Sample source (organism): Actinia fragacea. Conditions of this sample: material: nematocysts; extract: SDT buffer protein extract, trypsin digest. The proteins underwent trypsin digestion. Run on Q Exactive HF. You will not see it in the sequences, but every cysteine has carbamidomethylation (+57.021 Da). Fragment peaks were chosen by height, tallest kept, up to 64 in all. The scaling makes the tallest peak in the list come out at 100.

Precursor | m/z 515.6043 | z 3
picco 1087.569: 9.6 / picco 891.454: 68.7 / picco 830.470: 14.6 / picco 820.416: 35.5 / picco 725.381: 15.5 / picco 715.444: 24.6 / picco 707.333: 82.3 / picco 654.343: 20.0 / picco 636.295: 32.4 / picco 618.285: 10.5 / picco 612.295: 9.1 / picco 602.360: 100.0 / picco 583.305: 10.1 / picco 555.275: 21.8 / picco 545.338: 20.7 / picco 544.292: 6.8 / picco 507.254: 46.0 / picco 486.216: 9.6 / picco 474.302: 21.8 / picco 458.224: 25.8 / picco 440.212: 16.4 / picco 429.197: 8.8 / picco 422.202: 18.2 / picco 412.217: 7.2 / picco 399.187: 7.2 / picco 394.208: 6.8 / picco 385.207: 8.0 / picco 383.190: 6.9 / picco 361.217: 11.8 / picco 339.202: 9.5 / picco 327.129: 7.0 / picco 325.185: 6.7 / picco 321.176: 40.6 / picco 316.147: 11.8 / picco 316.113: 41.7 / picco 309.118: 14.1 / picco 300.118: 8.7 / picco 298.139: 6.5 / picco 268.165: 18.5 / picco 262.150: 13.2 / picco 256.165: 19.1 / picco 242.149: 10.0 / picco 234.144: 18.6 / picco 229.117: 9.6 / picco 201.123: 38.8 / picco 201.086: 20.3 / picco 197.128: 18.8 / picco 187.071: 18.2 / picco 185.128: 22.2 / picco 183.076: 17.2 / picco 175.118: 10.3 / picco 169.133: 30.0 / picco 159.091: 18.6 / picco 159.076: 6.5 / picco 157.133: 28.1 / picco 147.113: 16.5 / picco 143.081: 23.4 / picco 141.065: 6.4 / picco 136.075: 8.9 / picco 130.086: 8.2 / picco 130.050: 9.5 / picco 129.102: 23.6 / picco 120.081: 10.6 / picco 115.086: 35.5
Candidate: AAISDPVALAEWSSK, probability 99%
Modified residues: none
Formula: C69H109N17O23
Mass error: +1.8 ppm
Share of listed intensity explained: 66%
Bond coverage: 12 of 14
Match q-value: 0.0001
From protein: Myosin-10-like (LOC116307794, A0A6P8J216)
Location: 13-27
Stretches of unproven order: S4-D5
Assignments:
| m/z | ion |
|---|---|
| 115.09 | a2 |
| 129.10 | y1-H2O |
| 130.09 | y1-NH3 |
| 143.08 | b2 |
| 147.11 | y1 |
| 157.13 | int. AI-CO |
| 159.09 | imm. W |
| 169.13 | int. PV-CO |
| 183.08 | int. AE-H2O |
| 185.13 | int. AI |
| 197.13 | int. PV |
| 201.09 | int. AE |
| 201.12 | int. IS |
| 234.14 | y2 |
| 256.17 | b3 |
| 268.17 | int. PVA |
| 298.14 | int. ISD-H2O |
| 300.12 | int. SDP |
| 316.15 | int. ISD |
| 321.18 | y3 |
| 325.19 | b4-H2O |
| 383.19 | int. DPVA |
| 385.21 | int. ALAE |
| 399.19 | int. SDPV |
| 440.21 | b5-H2O |
| 458.22 | b5 |
| 507.25 | y4 |
| 544.29 | y10²⁺ |
| 555.28 | b6 |
| 618.29 | y5-H2O |
| 636.30 | y5 |
| 654.34 | b7 |
| 707.33 | y6 |
| 725.38 | b8 |
| 820.42 | y7 |
| 891.45 | y8 |
| 1087.57 | y10 |